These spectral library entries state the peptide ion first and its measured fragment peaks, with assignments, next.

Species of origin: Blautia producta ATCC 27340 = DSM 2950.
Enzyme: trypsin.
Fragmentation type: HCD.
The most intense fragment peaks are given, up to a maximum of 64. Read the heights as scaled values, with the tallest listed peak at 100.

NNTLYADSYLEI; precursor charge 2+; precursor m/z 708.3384
102.055 18 imm E
110.071 4
120.080 5
129.102 4
132.101 25 y1
136.075 55 imm Y
147.076 4
184.071 4
197.128 38 int TL-H2O
201.123 4
212.067 7 b2-NH3
215.138 12 int TL
216.097 5 int NT
223.106 4 int SY-CO
225.122 5
229.093 29 b2
229.117 4
230.113 9
231.096 5
243.133 100 y2-H2O
249.158 5 int LY-CO
251.102 7 int SY
261.143 8 y2
277.153 8 int LY
295.102 5
312.128 33 b3-H2O
313.114 4 b3-NH3
329.179 4 int NTL
330.139 20 b3
348.116 6 int DSY-H2O
350.133 4 int YAD
364.185 4 int SYL
366.128 6 int DSY
391.161 4
397.207 4
408.186 4
419.151 7
425.212 23 b4-H2O
426.203 5 b4-NH3
437.164 5 int YADS
443.224 11 b4
479.213 5 int DSYL
561.263 4
572.233 5
588.274 5 b5-H2O
589.260 7 b5-NH3
606.284 9 b5
615.278 4
643.267 4
657.296 4
659.301 4
660.296 5 b6-NH3
677.318 4 b6
792.346 5 b7
843.351 4
844.343 5
861.371 14 b8-H2O
862.364 10 b8-NH3
879.379 10 b8
1006.424 4
1007.406 8
1024.430 8 b9-H2O
1025.424 10 b9-NH3
1042.451 6 b9
P(correct): 0.99

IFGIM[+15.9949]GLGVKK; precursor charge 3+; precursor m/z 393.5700
102.055 6
102.091 12
104.053 100 imm M
106.048 5
110.071 5
116.070 6
120.081 84 imm F
123.116 7
129.102 62 y1-H2O
130.049 5
130.086 33 y1-NH3
136.075 6
139.086 6
142.068 14
143.117 23
147.112 52 y1
171.112 9
183.111 6
184.133 6
187.089 44
190.071 4
201.123 24
205.095 7
226.118 6
233.165 29 a2
234.178 33
235.090 24
247.074 24
257.196 5 y2-H2O
260.196 26
263.104 21
275.205 9 y2
284.182 5
302.194 8
318.146 8 int GIM[+15.9949]
318.180 7 b3
368.685 5
369.183 4
373.169 9
374.719 9 y7(2+)
375.227 9
378.114 5
407.264 24
427.773 9 y9-CH4SO(2+)
431.296 11 y4
448.666 6
458.261 22
459.773 7 y9(2+)
477.174 6
479.231 8
480.153 5
480.226 5
497.186 5
501.307 4 y10-CH4SO(2+)
505.266 6
522.293 43
533.310 7 y10(2+)
601.403 18 y6
653.225 5
653.331 87
655.328 11
684.444 17
748.436 23 y7
918.528 5 y9
P(correct): 0.99

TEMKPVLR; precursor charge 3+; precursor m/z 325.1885
100.112 2
100.999 2
101.071 1
102.055 3 imm E
104.053 3 imm M
112.075 1
120.081 3
129.102 83
136.075 2
138.054 2
140.071 8
141.065 1
147.113 1
158.080 1
158.092 2 y1-NH3
159.076 2
159.092 2
167.080 6
168.065 5
169.133 5 int PV-CO
175.119 15 y1
185.091 7
185.164 2 int VL-CO
197.128 4 int PV
203.101 13 a2
212.139 2
213.159 2 int VL
215.120 2
226.155 1 int KP
231.097 5 b2
233.095 3
242.632 1
242.664 7 y4(2+)
245.112 3
254.151 1
258.159 12
260.141 4 int MK
271.176 4 y2-NH3
272.171 3
288.202 13 y2
292.662 2
298.199 2 y5-NH3(2+)
302.149 4
306.146 1
306.711 2 y5(2+)
310.211 3 int PVL
387.270 7 y3
427.748 4 y7-H2O(2+)
452.249 2
466.313 1 y4-H2O
467.298 5 y4-NH3
468.294 2
484.323 100 y4
560.896 1
612.416 11 y5
639.379 1
743.458 1 y6
792.503 1
1012.971 1
P(correct): 0.99

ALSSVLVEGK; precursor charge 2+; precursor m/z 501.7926
101.070 7
102.054 41 imm E
104.052 11
110.070 25
116.069 13
120.064 7
120.080 28
129.101 75 y1-H2O
129.110 8
130.049 29
130.085 23 y1-NH3
136.074 19
147.075 13
147.111 30 y1
148.058 11
156.075 12
157.132 100 a2
173.127 21
175.069 8
175.117 12
183.111 10
184.167 8
185.126 35 b2
185.163 7
186.121 8 y2-H2O
187.069 10
187.105 17 y2-NH3
187.142 17
197.126 8
199.070 14
199.106 9
201.120 46
204.131 18 y2
213.085 11
215.137 11
217.077 8
217.114 9
226.116 7
227.099 9
229.116 13
244.090 7
244.126 8
244.163 21 a3
245.073 12
256.126 9 int SSV-H2O
260.192 6
274.136 14 int SSV
300.187 7 int SVL
315.164 20 y3-H2O
323.166 6
330.108 9
333.174 21 y3
345.176 6
387.220 15 int LSSV
402.206 11
415.191 6
432.242 21 y4
545.324 21 y5
637.797 7
644.391 10 y6
655.406 6
731.418 12 y7
805.371 8
818.452 70 y8
P(correct): 0.90